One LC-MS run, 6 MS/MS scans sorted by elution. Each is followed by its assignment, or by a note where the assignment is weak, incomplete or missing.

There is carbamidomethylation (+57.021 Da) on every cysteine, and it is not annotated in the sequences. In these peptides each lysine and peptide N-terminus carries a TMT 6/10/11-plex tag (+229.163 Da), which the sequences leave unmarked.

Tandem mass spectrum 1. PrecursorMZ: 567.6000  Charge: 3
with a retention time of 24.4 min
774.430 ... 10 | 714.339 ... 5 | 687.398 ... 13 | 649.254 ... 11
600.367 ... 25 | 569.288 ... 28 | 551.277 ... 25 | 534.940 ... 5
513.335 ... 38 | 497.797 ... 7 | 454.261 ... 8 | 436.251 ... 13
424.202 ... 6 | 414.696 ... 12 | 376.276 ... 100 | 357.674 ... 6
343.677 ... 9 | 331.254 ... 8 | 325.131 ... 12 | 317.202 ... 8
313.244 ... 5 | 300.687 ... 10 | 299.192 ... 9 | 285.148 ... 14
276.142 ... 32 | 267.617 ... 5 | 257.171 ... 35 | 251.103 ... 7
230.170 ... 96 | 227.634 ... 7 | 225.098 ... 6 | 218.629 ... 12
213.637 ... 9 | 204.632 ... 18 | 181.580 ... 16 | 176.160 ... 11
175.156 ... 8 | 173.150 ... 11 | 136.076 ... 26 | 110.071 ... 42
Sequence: S[Phospho]HDYNSSSHK isolated at M+1 (confidence 0.99)
Matched intensity: 73%; Measured neutral mass: 1699.778 Da (M+1 peak)
Peak labels:
774.430 ... 10 y5 | 714.339 ... 5 b4-98 | 687.398 ... 13 y4 | 649.254 ... 11 b3
600.367 ... 25 y3 | 569.288 ... 28 ? | 551.277 ... 25 b3-98 | 534.940 ... 5 ?
513.335 ... 38 y2 | 497.797 ... 7 ? | 454.261 ... 8 ? | 436.251 ... 13 b2-98
424.202 ... 6 ? | 414.696 ... 12 b5-98^2 | 376.276 ... 100 y1 | 357.674 ... 6 b4-98^2
343.677 ... 9 ? | 331.254 ... 8 ? | 325.131 ... 12 b3^2 | 317.202 ... 8 ?
313.244 ... 5 ? | 300.687 ... 10 y3^2 | 299.192 ... 9 ? | 285.148 ... 14 ?
276.142 ... 32 b3-98^2 | 267.617 ... 5 b2^2 | 257.171 ... 35 y2^2 | 251.103 ... 7 ?
230.170 ... 96 intact tag | 227.634 ... 7 ? | 225.098 ... 6 int(SH) | 218.629 ... 12 b2-98^2
213.637 ... 9 ? | 204.632 ... 18 ? | 181.580 ... 16 ? | 176.160 ... 11 ?
175.156 ... 8 ? | 173.150 ... 11 ? | 136.076 ... 26 Imm-Y | 110.071 ... 42 Imm-H

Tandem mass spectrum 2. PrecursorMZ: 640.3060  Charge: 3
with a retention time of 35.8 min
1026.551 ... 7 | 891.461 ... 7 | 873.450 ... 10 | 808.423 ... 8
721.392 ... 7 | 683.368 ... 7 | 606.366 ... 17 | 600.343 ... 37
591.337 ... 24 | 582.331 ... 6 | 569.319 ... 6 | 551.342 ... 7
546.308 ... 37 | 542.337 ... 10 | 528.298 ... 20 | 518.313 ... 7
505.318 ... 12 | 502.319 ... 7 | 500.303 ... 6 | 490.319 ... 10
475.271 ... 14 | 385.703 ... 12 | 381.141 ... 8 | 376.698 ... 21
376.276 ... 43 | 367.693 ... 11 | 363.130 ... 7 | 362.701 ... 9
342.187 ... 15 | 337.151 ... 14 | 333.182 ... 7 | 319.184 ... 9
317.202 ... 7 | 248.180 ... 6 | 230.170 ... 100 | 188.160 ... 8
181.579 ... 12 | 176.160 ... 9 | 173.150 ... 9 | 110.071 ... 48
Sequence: SASAHS[Phospho]IM[Oxidation]SDTEK isolated at M+1 (confidence 0.95)
Matched intensity: 61%; Measured neutral mass: 1917.896 Da (M+1 peak)
Peak labels:
1026.551 ... 7 ? | 891.461 ... 7 y6-64 | 873.450 ... 10 ? | 808.423 ... 8 y5
721.392 ... 7 y4 | 683.368 ... 7 b5 | 606.366 ... 17 y3 | 600.343 ... 37 ?
591.337 ... 24 ? | 582.331 ... 6 ? | 569.319 ... 6 ? | 551.342 ... 7 ?
546.308 ... 37 b4 | 542.337 ... 10 ? | 528.298 ... 20 b4-18 | 518.313 ... 7 a4
505.318 ... 12 y2 | 502.319 ... 7 ? | 500.303 ... 6 ? | 490.319 ... 10 ?
475.271 ... 14 b3 | 385.703 ... 12 ? | 381.141 ... 8 ? | 376.698 ... 21 b6-98^2
376.276 ... 43 y1 | 367.693 ... 11 ? | 363.130 ... 7 ? | 362.701 ... 9 ?
342.187 ... 15 b5^2 | 337.151 ... 14 ? | 333.182 ... 7 b5-18^2 | 319.184 ... 9 ?
317.202 ... 7 b1 | 248.180 ... 6 ? | 230.170 ... 100 intact tag | 188.160 ... 8 ?
181.579 ... 12 ? | 176.160 ... 9 ? | 173.150 ... 9 ? | 110.071 ... 48 Imm-H

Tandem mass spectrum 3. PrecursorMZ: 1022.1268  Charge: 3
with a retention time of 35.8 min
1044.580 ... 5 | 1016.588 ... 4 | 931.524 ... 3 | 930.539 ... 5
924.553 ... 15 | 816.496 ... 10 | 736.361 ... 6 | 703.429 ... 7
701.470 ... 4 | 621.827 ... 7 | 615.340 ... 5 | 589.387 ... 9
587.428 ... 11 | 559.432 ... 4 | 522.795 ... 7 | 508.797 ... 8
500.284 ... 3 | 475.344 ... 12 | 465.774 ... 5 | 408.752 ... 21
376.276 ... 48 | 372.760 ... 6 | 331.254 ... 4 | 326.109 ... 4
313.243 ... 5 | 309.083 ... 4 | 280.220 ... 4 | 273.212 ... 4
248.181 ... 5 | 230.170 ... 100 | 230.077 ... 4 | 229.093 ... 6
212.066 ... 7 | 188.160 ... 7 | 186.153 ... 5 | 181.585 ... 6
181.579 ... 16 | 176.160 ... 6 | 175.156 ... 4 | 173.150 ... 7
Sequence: KNDNNM[Oxidation]DNDS[Phospho]SDNNNNNNVK isolated at M+1 (confidence 0.45) / KNDNNM[Oxidation]DNDSS[Phospho]DNNNNNNVK isolated at M+1 (confidence 0.45)
The fragments leave the site open.
Measured neutral mass: 3063.359 Da (M+1 peak)
Peak labels, assuming the first:
1044.580 ... 5 b5 | 1016.588 ... 4 a5 | 931.524 ... 3 y6 | 930.539 ... 5 b4
924.553 ... 15 ? | 816.496 ... 10 b3 | 736.361 ... 6 ? | 703.429 ... 7 y4
701.470 ... 4 b2 | 621.827 ... 7 ? | 615.340 ... 5 ? | 589.387 ... 9 y3
587.428 ... 11 b1 | 559.432 ... 4 a1 | 522.795 ... 7 b5^2 | 508.797 ... 8 ?
500.284 ... 3 ? | 475.344 ... 12 y2 | 465.774 ... 5 b4^2 | 408.752 ... 21 b3^2
376.276 ... 48 y1 | 372.760 ... 6 ? | 331.254 ... 4 ? | 326.109 ... 4 ?
313.243 ... 5 ? | 309.083 ... 4 ? | 280.220 ... 4 ? | 273.212 ... 4 ?
248.181 ... 5 ? | 230.170 ... 100 intact tag | 230.077 ... 4 ? | 229.093 ... 6 ?
212.066 ... 7 ? | 188.160 ... 7 ? | 186.153 ... 5 ? | 181.585 ... 6 ?
181.579 ... 16 ? | 176.160 ... 6 ? | 175.156 ... 4 ? | 173.150 ... 7 ?

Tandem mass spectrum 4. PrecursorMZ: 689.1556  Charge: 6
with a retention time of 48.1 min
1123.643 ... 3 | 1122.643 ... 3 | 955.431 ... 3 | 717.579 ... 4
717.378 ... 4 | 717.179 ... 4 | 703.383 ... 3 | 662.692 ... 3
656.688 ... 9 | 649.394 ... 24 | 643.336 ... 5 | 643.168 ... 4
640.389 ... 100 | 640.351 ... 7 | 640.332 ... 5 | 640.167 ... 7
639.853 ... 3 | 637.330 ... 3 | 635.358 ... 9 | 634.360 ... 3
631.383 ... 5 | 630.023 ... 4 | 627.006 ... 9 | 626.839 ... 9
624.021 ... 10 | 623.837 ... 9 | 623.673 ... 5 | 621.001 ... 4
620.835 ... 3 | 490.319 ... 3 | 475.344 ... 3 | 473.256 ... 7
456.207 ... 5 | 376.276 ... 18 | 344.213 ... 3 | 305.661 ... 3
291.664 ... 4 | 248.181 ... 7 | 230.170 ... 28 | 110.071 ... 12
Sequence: NEHGEDINKNEHS[Phospho]DDNNKNEHGDDNNK isolated at M+1 (confidence 0.20) / NEHGEDINKNEHS[Phospho]DDN[Deamidated]NKNEHGDDNNK (confidence 0.05) / NEHGEDINKN[Deamidated]EHS[Phospho]DDNNKNEHGDDNNK (confidence 0.05) / NEHGEDINKNEHS[Phospho]DDNN[Deamidated]KNEHGDDNNK (confidence 0.05)
The 1 Da shift has two readings: isotope or deamidation.
Measured neutral mass: 4128.890 Da (M+1 peak)
Peak labels, assuming the first:
1123.643 ... 3 ? | 1122.643 ... 3 ? | 955.431 ... 3 ? | 717.579 ... 4 ?
717.378 ... 4 ? | 717.179 ... 4 ? | 703.383 ... 3 ? | 662.692 ... 3 ?
656.688 ... 9 ? | 649.394 ... 24 ? | 643.336 ... 5 ? | 643.168 ... 4 ?
640.389 ... 100 ? | 640.351 ... 7 ? | 640.332 ... 5 ? | 640.167 ... 7 ?
639.853 ... 3 ? | 637.330 ... 3 ? | 635.358 ... 9 ? | 634.360 ... 3 ?
631.383 ... 5 ? | 630.023 ... 4 ? | 627.006 ... 9 ? | 626.839 ... 9 ?
624.021 ... 10 ? | 623.837 ... 9 ? | 623.673 ... 5 ? | 621.001 ... 4 ?
620.835 ... 3 ? | 490.319 ... 3 y2 | 475.344 ... 3 ? | 473.256 ... 7 b2
456.207 ... 5 b6^2 | 376.276 ... 18 y1 | 344.213 ... 3 b1 | 305.661 ... 3 b3^2
291.664 ... 4 ? | 248.181 ... 7 ? | 230.170 ... 28 intact tag | 110.071 ... 12 Imm-H

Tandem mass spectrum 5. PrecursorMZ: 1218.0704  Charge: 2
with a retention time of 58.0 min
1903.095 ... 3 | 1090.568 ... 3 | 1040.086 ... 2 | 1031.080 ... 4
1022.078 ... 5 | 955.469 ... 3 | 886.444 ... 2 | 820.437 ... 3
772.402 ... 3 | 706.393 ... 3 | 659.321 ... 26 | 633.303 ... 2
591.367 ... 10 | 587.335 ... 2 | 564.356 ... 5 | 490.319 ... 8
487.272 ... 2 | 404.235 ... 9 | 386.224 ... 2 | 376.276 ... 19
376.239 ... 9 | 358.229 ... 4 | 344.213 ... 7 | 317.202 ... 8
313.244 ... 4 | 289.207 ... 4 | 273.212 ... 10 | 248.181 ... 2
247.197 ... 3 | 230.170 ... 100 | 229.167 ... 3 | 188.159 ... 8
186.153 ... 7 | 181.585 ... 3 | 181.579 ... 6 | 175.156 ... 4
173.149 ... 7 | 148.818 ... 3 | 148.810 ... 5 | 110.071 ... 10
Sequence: SSM[Oxidation]GDINS[Phospho]INGNVNDTNK isolated at M+1 (confidence 0.85)
Matched intensity: 65%; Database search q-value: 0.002; Measured neutral mass: 2434.126 Da (M+1 peak)
Peak labels:
1903.095 ... 3 ? | 1090.568 ... 3 y8 | 1040.086 ... 2 ? | 1031.080 ... 4 ?
1022.078 ... 5 ? | 955.469 ... 3 ? | 886.444 ... 2 b7-64 | 820.437 ... 3 y5
772.402 ... 3 b6-64 | 706.393 ... 3 y4 | 659.321 ... 26 b5-64 | 633.303 ... 2 ?
591.367 ... 10 y3 | 587.335 ... 2 ? | 564.356 ... 5 ? | 490.319 ... 8 y2
487.272 ... 2 b3-64 | 404.235 ... 9 b2 | 386.224 ... 2 b2-18 | 376.276 ... 19 y1
376.239 ... 9 a2 | 358.229 ... 4 ? | 344.213 ... 7 ? | 317.202 ... 8 b1
313.244 ... 4 ? | 289.207 ... 4 a1 | 273.212 ... 10 ? | 248.181 ... 2 ?
247.197 ... 3 ? | 230.170 ... 100 intact tag | 229.167 ... 3 ? | 188.159 ... 8 ?
186.153 ... 7 ? | 181.585 ... 3 ? | 181.579 ... 6 ? | 175.156 ... 4 ?
173.149 ... 7 ? | 148.818 ... 3 ? | 148.810 ... 5 ? | 110.071 ... 10 ?

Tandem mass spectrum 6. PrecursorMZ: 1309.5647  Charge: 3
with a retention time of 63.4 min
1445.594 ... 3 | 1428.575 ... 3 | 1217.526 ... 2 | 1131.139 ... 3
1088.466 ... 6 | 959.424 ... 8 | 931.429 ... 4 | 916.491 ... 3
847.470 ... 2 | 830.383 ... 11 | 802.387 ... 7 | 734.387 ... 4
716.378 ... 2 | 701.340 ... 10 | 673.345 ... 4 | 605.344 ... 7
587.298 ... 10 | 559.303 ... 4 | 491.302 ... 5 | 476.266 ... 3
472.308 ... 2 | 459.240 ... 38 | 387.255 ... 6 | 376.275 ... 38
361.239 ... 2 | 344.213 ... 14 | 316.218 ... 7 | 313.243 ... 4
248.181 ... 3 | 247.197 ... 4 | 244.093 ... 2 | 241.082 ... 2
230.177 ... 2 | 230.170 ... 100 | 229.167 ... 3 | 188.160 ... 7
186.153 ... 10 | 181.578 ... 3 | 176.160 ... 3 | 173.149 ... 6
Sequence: NDQNEEEQNDEPTNKNS[Phospho]EEES[Phospho]IENDK isolated at M+1 (confidence 0.65) / NDQNEEEQNDEPT[Phospho]NKNSEEES[Phospho]IENDK isolated at M+1 (confidence 0.30)
The fragments leave the site open.
Measured neutral mass: 3925.672 Da (M+1 peak)
Peak labels, assuming the first:
1445.594 ... 3 b10 | 1428.575 ... 3 b10-17 | 1217.526 ... 2 ? | 1131.139 ... 3 ?
1088.466 ... 6 b7 | 959.424 ... 8 b6 | 931.429 ... 4 a6 | 916.491 ... 3 y6-98
847.470 ... 2 y5 | 830.383 ... 11 b5 | 802.387 ... 7 a5 | 734.387 ... 4 y4
716.378 ... 2 y4-18 | 701.340 ... 10 b4 | 673.345 ... 4 a4 | 605.344 ... 7 y3
587.298 ... 10 b3 | 559.303 ... 4 a3 | 491.302 ... 5 y2 | 476.266 ... 3 ?
472.308 ... 2 int(NK) | 459.240 ... 38 b2 | 387.255 ... 6 ? | 376.275 ... 38 y1
361.239 ... 2 ? | 344.213 ... 14 b1 | 316.218 ... 7 a1 | 313.243 ... 4 ?
248.181 ... 3 ? | 247.197 ... 4 ? | 244.093 ... 2 int(DQ) | 241.082 ... 2 ?
230.177 ... 2 ? | 230.170 ... 100 intact tag | 229.167 ... 3 ? | 188.160 ... 7 ?
186.153 ... 10 ? | 181.578 ... 3 ? | 176.160 ... 3 ? | 173.149 ... 6 ?

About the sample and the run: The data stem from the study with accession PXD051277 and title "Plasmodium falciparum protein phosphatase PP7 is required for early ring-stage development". Biological source: Plasmodium falciparum 3D7. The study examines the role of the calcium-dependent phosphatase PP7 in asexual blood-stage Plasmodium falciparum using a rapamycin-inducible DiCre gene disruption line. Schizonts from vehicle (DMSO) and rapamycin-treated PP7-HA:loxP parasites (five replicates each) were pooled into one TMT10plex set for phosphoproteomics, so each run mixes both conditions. The sample: strain: 3D7 DiCre PP7-HA:loxP; material: schizonts (saponin-lysed parasite pellet); medium: RPMI 1640 with Albumax II in human erythrocytes; extract: SMOAC phosphopeptide enrichment, basic reversed-phase fractionation; tmt channels: vehicle (DMSO) vs rapamycin-induced PP7 disruption, 5 each; fraction: fraction 4. Proteins were digested with trypsin. The measurements used Orbitrap Eclipse as the mass spectrometer and HCD for fragmentation.